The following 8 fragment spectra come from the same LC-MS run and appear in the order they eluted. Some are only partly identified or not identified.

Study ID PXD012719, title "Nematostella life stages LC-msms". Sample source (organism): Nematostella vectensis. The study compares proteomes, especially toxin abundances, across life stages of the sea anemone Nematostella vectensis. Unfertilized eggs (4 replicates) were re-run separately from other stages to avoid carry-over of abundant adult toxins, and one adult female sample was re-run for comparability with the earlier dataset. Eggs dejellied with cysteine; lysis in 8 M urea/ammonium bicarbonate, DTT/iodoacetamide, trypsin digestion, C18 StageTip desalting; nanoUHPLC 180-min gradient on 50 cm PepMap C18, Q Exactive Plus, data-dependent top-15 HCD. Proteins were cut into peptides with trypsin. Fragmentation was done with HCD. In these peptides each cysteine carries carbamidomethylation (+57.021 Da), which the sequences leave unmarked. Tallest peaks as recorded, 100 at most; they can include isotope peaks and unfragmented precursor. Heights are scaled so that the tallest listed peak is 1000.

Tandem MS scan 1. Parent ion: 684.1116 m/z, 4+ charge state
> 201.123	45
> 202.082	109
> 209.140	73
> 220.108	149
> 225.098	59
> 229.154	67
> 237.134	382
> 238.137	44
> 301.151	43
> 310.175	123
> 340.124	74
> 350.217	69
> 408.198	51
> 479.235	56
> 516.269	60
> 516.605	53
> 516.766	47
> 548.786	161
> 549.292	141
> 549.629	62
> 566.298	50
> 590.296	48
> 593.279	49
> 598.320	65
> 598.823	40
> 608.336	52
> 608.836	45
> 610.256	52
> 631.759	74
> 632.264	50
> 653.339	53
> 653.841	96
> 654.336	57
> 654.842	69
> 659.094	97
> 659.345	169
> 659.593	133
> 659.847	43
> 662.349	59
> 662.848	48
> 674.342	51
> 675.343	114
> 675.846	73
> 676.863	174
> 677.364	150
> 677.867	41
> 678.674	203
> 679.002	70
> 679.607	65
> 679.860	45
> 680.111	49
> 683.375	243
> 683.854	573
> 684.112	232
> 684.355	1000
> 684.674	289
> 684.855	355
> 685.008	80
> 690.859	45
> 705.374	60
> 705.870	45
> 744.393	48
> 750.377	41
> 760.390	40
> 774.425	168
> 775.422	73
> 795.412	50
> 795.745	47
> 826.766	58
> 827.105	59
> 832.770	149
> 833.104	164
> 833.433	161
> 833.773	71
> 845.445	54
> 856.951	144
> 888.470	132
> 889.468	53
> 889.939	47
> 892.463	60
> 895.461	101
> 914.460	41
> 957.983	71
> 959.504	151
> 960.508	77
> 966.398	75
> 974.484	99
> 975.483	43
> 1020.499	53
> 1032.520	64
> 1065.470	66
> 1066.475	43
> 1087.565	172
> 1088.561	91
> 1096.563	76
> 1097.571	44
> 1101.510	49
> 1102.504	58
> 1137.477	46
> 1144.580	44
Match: no reliable match

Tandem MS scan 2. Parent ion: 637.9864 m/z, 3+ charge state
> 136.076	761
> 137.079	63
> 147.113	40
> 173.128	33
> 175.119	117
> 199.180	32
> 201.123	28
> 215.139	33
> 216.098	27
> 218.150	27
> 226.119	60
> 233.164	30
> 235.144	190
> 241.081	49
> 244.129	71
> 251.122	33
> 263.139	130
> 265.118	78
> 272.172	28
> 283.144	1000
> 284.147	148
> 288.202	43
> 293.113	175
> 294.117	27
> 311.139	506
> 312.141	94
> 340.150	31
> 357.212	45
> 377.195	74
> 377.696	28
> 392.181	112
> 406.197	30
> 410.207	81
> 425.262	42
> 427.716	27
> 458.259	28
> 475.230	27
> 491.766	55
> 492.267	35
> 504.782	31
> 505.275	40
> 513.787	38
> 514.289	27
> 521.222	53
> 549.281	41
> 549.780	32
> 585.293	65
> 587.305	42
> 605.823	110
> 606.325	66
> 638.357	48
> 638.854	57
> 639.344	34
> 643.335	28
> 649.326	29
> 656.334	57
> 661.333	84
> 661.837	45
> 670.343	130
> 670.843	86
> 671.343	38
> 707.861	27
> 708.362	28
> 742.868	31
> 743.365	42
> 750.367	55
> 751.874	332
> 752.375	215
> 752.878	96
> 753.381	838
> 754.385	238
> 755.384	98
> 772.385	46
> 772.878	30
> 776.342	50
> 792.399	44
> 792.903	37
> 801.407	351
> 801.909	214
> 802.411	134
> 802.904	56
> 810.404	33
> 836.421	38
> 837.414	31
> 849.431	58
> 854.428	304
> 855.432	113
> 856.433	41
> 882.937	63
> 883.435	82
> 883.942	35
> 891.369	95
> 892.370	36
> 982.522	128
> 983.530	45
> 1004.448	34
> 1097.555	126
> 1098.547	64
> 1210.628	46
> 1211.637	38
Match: FYVYELDKTPACHLR (confident)
PTMs: only the fixed ones | Backbone bonds with an ion: 14 of 14 | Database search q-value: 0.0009 | From protein: UMOD/GP2/OIT3-like D8C domain-containing protein (NEMVEDRAFT_v1g242253, A7S1S9) | Taxon: Nematostella vectensis | Order not fixed by the main ion series: none
Peaks accounted for: 175.119 y1+, 288.202 y2+, 425.262 y3+, 585.293 y4+, 656.334 y5+, 753.381 y6+, 377.195 y6++, 854.428 y7+, 427.716 y7++, 982.522 y8+, 491.766 y8++, 1097.555 y9+, 549.281 y9++, 1210.628 y10+, 605.823 y10++, 670.343 y11++, 751.874 y12++, 801.407 y13++, 882.937 y14++, 311.139 b2+, 410.207 b3+, 836.421 y7-H2O+, 661.333 y11-H2O++, 742.868 y12-H2O++, 743.365 y12-NH3++, 792.399 y13-H2O++, 283.144 a2+, 235.144 int YV-CO, 244.129 int DK, 263.139 int YV, 265.118 int YE-CO, 293.113 int YE, 357.212 int LDK, 392.181 int VYE, 406.197 int YEL, 458.259 int LDKT, 521.222 int YELD, 136.076 immonium Y, 137.079 immonium Y isotope, 284.147 a2+ isotope, 294.117 int YE isotope, 312.141 b2+ isotope, 377.696 y6++ isotope, 492.267 y8++ isotope, 549.780 y9++ isotope, 606.325 y10++ isotope, 661.837 y11-H2O++ isotope, 670.843 y11++ isotope, 671.343 y11++ 2nd isotope, 752.375 y12++ isotope, 752.878 y12++ 2nd isotope, 754.385 y6+ isotope, 755.384 y6+ 2nd isotope, 792.903 y13-H2O++ isotope, 801.909 y13++ isotope, 802.411 y13++ 2nd isotope, 855.432 y7+ isotope, 856.433 y7+ 2nd isotope, 883.435 y14++ isotope, 883.942 y14++ 2nd isotope, 983.530 y8+ isotope, 1211.637 y10+ isotope

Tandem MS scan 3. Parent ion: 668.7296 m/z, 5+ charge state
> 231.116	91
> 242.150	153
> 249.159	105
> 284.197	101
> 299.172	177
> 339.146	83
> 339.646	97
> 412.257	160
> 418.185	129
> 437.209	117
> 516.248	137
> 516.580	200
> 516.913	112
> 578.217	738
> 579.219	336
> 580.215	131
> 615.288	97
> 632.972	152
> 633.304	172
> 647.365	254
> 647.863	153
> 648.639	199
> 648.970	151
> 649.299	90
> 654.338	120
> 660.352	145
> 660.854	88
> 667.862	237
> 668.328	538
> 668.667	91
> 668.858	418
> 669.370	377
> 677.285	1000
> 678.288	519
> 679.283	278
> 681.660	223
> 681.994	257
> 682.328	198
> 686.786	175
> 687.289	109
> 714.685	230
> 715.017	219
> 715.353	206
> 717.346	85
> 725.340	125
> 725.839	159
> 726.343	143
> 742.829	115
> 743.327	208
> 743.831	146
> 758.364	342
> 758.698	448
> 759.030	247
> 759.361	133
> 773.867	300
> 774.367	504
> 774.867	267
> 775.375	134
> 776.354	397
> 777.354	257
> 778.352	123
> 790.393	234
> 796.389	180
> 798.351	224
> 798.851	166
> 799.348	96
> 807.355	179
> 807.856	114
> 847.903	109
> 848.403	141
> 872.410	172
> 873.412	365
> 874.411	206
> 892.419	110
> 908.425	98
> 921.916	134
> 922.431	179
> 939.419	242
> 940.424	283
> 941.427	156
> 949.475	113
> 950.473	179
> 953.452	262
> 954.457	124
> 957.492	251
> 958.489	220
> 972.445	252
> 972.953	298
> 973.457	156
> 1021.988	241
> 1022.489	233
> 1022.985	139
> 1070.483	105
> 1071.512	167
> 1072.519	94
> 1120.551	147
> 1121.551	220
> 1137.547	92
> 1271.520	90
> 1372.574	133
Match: DKSVSTTAYIMVVTGEHSPHKEQSEQFFR with an M+1 precursor (fairly confident)
PTMs: none | Backbone bonds with an ion: 8 of 28 | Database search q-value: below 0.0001 | From protein: Protein NDRG3 (NEMVEDRAFT_v1g247562, A7SUY2) | Residues: 239-267 | Taxon: Nematostella vectensis | Order not fixed by the main ion series: D1-A8, G15-K21, E22-R29
Peaks accounted for: 1070.483 y8+, 921.916 y15++, 972.445 y16++, 648.639 y16+++, 1021.988 y17++, 681.660 y17+++, 1071.512 y18++, 714.685 y18+++, 758.364 y19+++, 790.393 b8+, 953.452 b9+, 648.970 y16+++ isotope, 649.299 y16+++ 2nd isotope, 681.994 y17+++ isotope, 682.328 y17+++ 2nd isotope, 715.017 y18+++ isotope, 715.353 y18+++ 2nd isotope, 758.698 y19+++ isotope, 759.030 y19+++ 2nd isotope, 759.361 y19+++ 3rd isotope, 954.457 b9+ isotope, 972.953 y16++ isotope, 973.457 y16++ 2nd isotope, 1022.489 y17++ isotope, 1022.985 y17++ 2nd isotope

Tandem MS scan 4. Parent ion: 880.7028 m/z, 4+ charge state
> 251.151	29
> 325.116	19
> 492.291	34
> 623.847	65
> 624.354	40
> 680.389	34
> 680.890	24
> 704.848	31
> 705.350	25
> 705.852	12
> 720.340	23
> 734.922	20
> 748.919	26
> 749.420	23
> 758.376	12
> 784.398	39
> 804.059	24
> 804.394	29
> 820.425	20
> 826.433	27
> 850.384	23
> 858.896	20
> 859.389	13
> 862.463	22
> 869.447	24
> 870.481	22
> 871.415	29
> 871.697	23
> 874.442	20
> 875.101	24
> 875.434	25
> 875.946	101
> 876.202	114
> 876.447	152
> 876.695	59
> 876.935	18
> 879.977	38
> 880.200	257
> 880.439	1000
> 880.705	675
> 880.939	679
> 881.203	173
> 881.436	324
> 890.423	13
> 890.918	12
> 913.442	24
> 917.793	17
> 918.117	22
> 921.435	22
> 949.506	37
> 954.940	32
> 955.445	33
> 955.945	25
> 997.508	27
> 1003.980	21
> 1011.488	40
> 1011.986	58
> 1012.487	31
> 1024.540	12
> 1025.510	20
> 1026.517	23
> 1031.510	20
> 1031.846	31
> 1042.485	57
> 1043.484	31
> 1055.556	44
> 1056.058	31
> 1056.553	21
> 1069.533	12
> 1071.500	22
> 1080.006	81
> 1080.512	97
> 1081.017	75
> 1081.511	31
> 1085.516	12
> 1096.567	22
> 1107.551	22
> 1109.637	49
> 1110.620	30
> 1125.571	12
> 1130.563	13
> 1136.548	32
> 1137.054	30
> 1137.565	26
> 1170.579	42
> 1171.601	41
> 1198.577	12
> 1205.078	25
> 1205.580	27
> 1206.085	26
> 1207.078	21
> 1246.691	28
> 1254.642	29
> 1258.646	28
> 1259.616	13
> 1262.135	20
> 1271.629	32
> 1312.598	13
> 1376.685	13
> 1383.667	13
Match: KANLQNVEVIHIHIEGNAEHTKEEYEGIFR with an M+2 precursor (confident)
PTMs: none | Backbone bonds with an ion: 15 of 29 | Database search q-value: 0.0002 | From protein: Uncharacterized protein (NEMVEDRAFT_v1g237598, A7SYK6) | Residues: 97-126 | Taxon: Nematostella vectensis | Order not fixed by the main ion series: A2-E8, V9-I10, G16-E19, Y25-E26, G27-R30
Peaks accounted for: 492.291 y4+, 784.398 y6+, 913.442 y7+, 1042.485 y8+, 1170.579 y9+, 1271.629 y10+, 704.848 y11++, 890.423 y15++, 954.940 y16++, 1011.488 y17++, 1080.006 y18++, 720.340 y18+++, 1136.548 y19++, 1205.078 y20++, 874.442 y22+++, 1130.563 y29+++, 1109.637 b10+, 1246.691 b11+, 623.847 b11++, 680.389 b12++, 748.919 b13++, 1055.556 b19++, 1071.500 y18-NH3++, 875.946 prec-NH3++++, 880.200 prec++++, 251.151 int IH, 624.354 b11++ isotope, 680.890 b12++ isotope, 705.350 y11++ isotope, 705.852 y11++ 2nd isotope, 749.420 b13++ isotope, 876.202 prec-NH3++++ isotope, 876.447 prec-NH3++++ 2nd isotope, 876.695 prec-NH3++++ 3rd isotope, 890.918 y15++ isotope, 955.445 y16++ isotope, 955.945 y16++ 2nd isotope, 1011.986 y17++ isotope, 1012.487 y17++ 2nd isotope, 1043.484 y8+ isotope, 1056.058 b19++ isotope, 1056.553 b19++ 2nd isotope, 1080.512 y18++ isotope, 1081.017 y18++ 2nd isotope, 1081.511 y18++ 3rd isotope, 1137.054 y19++ isotope, 1137.565 y19++ 2nd isotope, 1205.580 y20++ isotope, 1206.085 y20++ 2nd isotope

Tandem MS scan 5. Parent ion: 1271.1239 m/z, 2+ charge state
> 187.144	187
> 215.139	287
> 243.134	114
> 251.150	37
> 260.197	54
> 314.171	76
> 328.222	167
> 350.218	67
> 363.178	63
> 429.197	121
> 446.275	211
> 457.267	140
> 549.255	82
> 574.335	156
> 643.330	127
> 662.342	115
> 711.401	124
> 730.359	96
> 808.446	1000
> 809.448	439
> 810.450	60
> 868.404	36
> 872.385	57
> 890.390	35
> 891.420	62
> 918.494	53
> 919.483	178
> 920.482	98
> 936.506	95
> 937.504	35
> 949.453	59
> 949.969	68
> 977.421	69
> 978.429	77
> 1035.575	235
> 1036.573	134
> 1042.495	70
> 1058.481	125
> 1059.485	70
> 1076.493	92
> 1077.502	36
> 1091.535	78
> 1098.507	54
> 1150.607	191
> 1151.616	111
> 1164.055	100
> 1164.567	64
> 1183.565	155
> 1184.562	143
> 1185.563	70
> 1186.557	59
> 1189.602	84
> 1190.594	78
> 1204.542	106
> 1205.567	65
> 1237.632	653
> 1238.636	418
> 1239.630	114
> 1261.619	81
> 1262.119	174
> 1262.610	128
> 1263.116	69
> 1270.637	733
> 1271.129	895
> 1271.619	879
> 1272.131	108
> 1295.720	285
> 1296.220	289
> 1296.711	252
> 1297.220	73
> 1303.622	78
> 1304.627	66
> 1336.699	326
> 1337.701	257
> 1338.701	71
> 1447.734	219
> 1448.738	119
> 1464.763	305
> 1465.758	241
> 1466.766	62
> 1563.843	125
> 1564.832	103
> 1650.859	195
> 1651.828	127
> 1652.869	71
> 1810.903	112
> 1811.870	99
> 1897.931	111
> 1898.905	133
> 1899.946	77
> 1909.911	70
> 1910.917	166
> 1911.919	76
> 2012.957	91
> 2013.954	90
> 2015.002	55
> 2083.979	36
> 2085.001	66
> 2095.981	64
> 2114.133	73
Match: TLLEADSCSVQVSDVQPHQWIK with an M+1 precursor (confident)
PTMs: only the fixed ones | Backbone bonds with an ion: 19 of 21 | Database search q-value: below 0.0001 | From protein: Aminopeptidase (NEMVEDRAFT_v1g240852, A7RUV9) | Residues: 510-531 | Taxon: Nematostella vectensis | Order not fixed by the main ion series: T1-L2, I21-K22
Peaks accounted for: 260.197 y2+, 446.275 y3+, 574.335 y4+, 711.401 y5+, 808.446 y6+, 936.506 y7+, 1035.575 y8+, 1150.607 y9+, 1237.632 y10+, 1336.699 y11+, 1464.763 y12+, 1563.843 y13+, 1650.859 y14+, 1810.903 y15+, 1897.931 y16+, 949.453 y16++, 2012.957 y17+, 2083.979 y18+, 1042.495 y18++, 215.139 b2+, 328.222 b3+, 457.267 b4+, 643.330 b6+, 730.359 b7+, 890.390 b8+, 977.421 b9+, 1076.493 b10+, 1204.542 b11+, 1303.622 b12+, 919.483 y7-NH3+, 1447.734 y12-NH3+, 1098.507 y19-NH3++, 872.385 b8-H2O+, 1058.481 b10-H2O+, 1811.870 b17-H2O+, 187.144 a2+, 1261.619 prec-H2O++, 1262.119 prec-NH3++, 243.134 int LE, 314.171 int LEA, 363.178 int QPH, 429.197 int LEAD, 549.255 int PHQW, 662.342 int PHQWI, 809.448 y6+ isotope, 810.450 y6+ 2nd isotope, 920.482 y7-NH3+ isotope, 937.504 y7+ isotope, 978.429 b9+ isotope, 1036.573 y8+ isotope, 1059.485 b10-H2O+ isotope, 1077.502 b10+ isotope, 1151.616 y9+ isotope, 1238.636 y10+ isotope, 1239.630 y10+ 2nd isotope, 1262.610 prec-NH3++ isotope, 1263.116 prec-NH3++ 2nd isotope, 1304.627 b12+ isotope, 1337.701 y11+ isotope, 1338.701 y11+ 2nd isotope, 1448.738 y12-NH3+ isotope, 1465.758 y12+ isotope, 1466.766 y12+ 2nd isotope, 2013.954 y17+ isotope

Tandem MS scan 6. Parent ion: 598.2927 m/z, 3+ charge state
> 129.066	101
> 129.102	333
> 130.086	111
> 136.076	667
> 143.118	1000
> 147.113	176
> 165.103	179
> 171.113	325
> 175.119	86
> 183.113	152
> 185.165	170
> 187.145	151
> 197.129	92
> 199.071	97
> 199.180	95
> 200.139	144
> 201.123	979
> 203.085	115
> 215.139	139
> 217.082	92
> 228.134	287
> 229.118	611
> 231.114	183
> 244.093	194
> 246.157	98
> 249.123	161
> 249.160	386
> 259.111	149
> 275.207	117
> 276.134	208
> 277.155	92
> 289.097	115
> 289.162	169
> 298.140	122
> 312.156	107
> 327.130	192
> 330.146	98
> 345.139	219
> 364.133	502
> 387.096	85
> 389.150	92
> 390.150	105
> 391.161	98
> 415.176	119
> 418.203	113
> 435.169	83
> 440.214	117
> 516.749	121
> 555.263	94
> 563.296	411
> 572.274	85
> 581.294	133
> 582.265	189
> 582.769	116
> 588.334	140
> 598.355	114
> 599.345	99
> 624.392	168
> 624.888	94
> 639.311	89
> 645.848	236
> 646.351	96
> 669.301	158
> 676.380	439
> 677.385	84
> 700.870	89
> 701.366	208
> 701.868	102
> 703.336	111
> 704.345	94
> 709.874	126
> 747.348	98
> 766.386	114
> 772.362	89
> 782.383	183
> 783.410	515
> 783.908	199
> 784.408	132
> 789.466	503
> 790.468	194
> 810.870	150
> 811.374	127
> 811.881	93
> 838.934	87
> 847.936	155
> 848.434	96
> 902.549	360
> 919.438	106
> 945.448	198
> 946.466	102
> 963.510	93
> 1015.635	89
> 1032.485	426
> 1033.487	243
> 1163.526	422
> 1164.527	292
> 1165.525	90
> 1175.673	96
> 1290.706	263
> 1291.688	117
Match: AVGADTIMSYLNHEGGR with an M+2 precursor (confident)
PTMs: none | Backbone bonds with an ion: 11 of 16 | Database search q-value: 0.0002 | From protein: BMP5-8 (Q27W10) | Residues: 97-113 | Taxon: Nematostella vectensis | Order not fixed by the main ion series: A1-V2, A4-I7
Peaks accounted for: 175.119 y1+, 289.162 y3+, 418.203 y4+, 555.263 y5+, 669.301 y6+, 782.383 y7+, 945.448 y8+, 1032.485 y9+, 516.749 y9++, 1163.526 y10+, 582.265 y10++, 810.870 y15++, 171.113 b2+, 228.134 b3+, 143.118 a2+, 200.139 a3+, 244.093 int GAD, 345.139 int GADT, 136.076 immonium Y, 582.769 y10++ isotope, 811.374 y15++ isotope, 811.881 y15++ 2nd isotope, 1033.487 y9+ isotope, 1164.527 y10+ isotope, 1165.525 y10+ 2nd isotope

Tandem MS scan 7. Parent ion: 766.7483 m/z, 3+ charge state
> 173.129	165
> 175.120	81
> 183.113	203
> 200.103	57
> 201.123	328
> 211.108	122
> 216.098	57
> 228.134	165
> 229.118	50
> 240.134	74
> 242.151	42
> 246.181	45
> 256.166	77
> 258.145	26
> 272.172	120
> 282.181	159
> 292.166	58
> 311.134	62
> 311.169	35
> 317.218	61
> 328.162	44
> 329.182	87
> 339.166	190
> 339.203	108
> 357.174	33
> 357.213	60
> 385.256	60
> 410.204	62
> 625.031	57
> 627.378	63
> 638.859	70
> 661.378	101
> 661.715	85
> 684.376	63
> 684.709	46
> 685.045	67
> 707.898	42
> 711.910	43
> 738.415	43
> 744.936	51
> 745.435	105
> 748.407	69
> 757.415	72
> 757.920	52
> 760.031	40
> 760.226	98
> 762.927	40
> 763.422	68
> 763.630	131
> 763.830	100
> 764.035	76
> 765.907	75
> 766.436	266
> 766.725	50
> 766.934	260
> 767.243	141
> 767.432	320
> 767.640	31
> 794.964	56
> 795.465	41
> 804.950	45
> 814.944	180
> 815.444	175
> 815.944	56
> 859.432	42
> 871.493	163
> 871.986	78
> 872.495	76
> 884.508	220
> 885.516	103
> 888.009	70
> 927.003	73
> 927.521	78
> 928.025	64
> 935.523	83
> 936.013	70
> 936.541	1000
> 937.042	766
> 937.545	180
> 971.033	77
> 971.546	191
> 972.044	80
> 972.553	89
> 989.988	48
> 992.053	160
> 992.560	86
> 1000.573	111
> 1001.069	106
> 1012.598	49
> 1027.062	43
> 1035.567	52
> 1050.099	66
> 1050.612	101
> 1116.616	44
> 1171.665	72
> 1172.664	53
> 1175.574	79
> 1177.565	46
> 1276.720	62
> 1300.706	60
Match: EVQAQLSQLESISEKEIIPR with an M+1 precursor (confident)
PTMs: none | Backbone bonds with an ion: 13 of 19 | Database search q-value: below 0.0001 | From protein: Calponin-homology (CH) domain-containing protein (NEMVEDRAFT_v1g211305, A7SF38) | Residues: 1346-1365 | Taxon: Nematostella vectensis | Order not fixed by the main ion series: E1-V2, S7-L9, S11-I12, E14-K15, E16-I17
Peaks accounted for: 175.120 y1+, 272.172 y2+, 385.256 y3+, 627.378 y5+, 884.508 y7+, 971.546 y8+, 1171.665 y10+, 1300.706 y11+, 814.944 y14++, 871.493 y15++, 935.523 y16++, 971.033 y17++, 229.118 b2+, 357.174 b3+, 762.927 y13-NH3++, 927.003 y16-NH3++, 211.108 b2-H2O+, 339.166 b3-H2O+, 410.204 b4-H2O+, 201.123 a2+, 329.182 a3+, 328.162 int QAQ, 763.422 y13-NH3++ isotope, 815.444 y14++ isotope, 815.944 y14++ 2nd isotope, 885.516 y7+ isotope, 972.553 y8+ isotope, 1172.664 y10+ isotope

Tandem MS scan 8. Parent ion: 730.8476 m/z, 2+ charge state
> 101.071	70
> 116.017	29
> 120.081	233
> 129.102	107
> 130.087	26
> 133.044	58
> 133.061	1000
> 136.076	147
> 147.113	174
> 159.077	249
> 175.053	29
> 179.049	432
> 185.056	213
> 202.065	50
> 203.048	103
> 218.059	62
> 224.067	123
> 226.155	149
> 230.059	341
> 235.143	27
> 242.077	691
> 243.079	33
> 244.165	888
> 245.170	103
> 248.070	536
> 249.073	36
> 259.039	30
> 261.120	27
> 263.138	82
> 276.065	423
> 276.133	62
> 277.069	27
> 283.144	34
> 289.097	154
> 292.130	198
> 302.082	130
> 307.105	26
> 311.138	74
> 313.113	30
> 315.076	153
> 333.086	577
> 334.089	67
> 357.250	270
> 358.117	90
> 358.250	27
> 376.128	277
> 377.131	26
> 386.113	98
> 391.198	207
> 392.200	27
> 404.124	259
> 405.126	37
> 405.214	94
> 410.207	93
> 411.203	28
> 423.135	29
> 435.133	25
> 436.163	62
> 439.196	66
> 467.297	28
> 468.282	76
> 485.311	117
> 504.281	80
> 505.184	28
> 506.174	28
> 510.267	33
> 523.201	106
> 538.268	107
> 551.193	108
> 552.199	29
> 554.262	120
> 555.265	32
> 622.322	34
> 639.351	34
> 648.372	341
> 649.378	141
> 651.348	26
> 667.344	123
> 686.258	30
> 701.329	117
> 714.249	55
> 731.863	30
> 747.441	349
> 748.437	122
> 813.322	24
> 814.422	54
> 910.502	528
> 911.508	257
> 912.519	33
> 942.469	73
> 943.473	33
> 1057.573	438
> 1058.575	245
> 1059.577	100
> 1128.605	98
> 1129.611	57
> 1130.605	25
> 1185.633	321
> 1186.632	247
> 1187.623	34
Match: N[Deamidated]CGAFYVYQLPK (confident)
PTMs: deamidation on N1 | Backbone bonds with an ion: 10 of 11 | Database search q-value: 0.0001 | Order not fixed by the main ion series: N1-C2
Peaks accounted for: 147.113 y1+, 244.165 y2+, 357.250 y3+, 485.311 y4+, 648.372 y5+, 747.441 y6+, 910.502 y7+, 1057.573 y8+, 1128.605 y9+, 1185.633 y10+, 276.065 b2+, 333.086 b3+, 404.124 b4+, 551.193 b5+, 714.249 b6+, 813.322 b7+, 129.102 y1-H2O+, 130.087 y1-NH3+, 226.155 y2-H2O+, 467.297 y4-H2O+, 468.282 y4-NH3+, 259.039 b2-NH3+, 315.076 b3-H2O+, 386.113 b4-H2O+, 248.070 a2+, 376.128 a4+, 523.201 a5+, 686.258 a6+, 218.059 int CG, 235.143 int YV-CO, 263.138 int YV, 276.133 int GAF, 283.144 int FY-CO, 289.097 int CGA, 292.130 int YQ, 311.138 int FY, 391.198 int VYQ, 405.214 int YQL, 410.207 int FYV, 436.163 int CGAF, 439.196 int GAFY, 504.281 int VYQL, 554.262 int YVYQ, 101.071 immonium Q, 120.081 immonium F, 133.044 immonium C(cam), 136.076 immonium Y, 245.170 y2+ isotope, 249.073 a2+ isotope, 277.069 b2+ isotope, 334.089 b3+ isotope, 358.250 y3+ isotope, 377.131 a4+ isotope, 392.200 int VYQ isotope, 405.126 b4+ isotope, 552.199 b5+ isotope, 555.265 int YVYQ isotope, 649.378 y5+ isotope, 911.508 y7+ isotope, 912.519 y7+ 2nd isotope, 1058.575 y8+ isotope, 1059.577 y8+ 2nd isotope, 1129.611 y9+ isotope, 1130.605 y9+ 2nd isotope, 1186.632 y10+ isotope